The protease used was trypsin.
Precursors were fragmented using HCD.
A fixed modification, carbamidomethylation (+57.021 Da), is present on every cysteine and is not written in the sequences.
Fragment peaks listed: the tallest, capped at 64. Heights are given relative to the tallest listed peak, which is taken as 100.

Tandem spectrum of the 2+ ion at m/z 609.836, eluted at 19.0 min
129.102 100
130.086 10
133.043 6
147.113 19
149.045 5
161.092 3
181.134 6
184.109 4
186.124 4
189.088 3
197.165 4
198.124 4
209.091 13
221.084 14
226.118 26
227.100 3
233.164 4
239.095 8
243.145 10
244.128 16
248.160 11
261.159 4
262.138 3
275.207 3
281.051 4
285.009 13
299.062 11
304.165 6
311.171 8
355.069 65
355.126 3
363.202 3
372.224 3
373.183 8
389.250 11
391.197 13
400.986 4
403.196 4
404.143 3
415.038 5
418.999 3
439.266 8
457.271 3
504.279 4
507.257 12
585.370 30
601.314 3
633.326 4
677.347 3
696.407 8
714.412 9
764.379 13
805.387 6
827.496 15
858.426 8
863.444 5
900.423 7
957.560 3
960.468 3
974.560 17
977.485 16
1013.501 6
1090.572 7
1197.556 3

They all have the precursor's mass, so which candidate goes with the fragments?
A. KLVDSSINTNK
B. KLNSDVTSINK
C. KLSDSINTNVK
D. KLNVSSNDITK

D, KLNVSSNDITK. Counting the matched b and y ions gives 5 for A, 5 for B, 3 for C and 8 for D.

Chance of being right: 0.99
Interpreted peaks: 129.102 y1-H2O; 147.113 y1; 977.485 y9; 764.379 y7; 248.160 y2; 130.086 y1-NH3; 858.426 b8; 1090.572 y10; 863.444 y8; 363.202 b7-H2O^2; 677.347 y6; 960.468 y9-NH3
Probably mixed in: DKFLEPVNKK, 2+, precursor 609.35. Ions: 244.128 b2; 275.207 y2; 389.250 y3; 391.197 b3; 504.279 b4; 585.370 y5; 633.326 b5; 714.412 y6; 827.496 y7; 974.560 y8